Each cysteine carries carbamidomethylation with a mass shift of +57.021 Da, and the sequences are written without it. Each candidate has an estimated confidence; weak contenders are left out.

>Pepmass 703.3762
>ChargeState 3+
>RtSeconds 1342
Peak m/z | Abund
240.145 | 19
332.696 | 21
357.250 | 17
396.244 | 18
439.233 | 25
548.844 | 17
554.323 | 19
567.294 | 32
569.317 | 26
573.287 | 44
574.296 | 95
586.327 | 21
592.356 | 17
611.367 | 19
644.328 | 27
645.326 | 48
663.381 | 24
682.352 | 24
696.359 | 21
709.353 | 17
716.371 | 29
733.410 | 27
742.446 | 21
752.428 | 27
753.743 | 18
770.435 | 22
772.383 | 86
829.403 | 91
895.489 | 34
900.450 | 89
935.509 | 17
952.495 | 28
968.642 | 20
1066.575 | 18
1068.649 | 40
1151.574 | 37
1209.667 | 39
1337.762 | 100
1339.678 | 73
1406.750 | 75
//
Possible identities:
* LATVSVGAAPAAGAAAGGAAPAKEE, probable, 90%
Calculated monoisotopic mass: 2107.0909 Da; Error: +7.5 ppm; Cleavages seen: 7 of 24; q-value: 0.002; Peptide ends: one end was not made by the enzyme
Ion assignments: 829.403 is y9, 900.450 is y10, 772.383 is y8, 573.287 is y5, 752.428 is b9-H2O, 644.328 is y6, 770.435 is b9, 742.446 is a9, 696.359 is y17-H2O^2, 1066.575 is b13

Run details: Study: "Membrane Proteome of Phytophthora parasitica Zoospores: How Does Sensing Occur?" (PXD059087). Source species: Phytophthora nicotianae. Flagella and cell bodies separated, membrane proteins enriched (Mem-PER kit), SDS-PAGE gel bands trypsin-digested, C18 desalted; nanoElute C18 Aurora column, timsTOF Pro, positive DDA-PASEF, PEAKS label-free quantification. Peptides were produced with trypsin as the protease. Instrument: timsTOF Pro.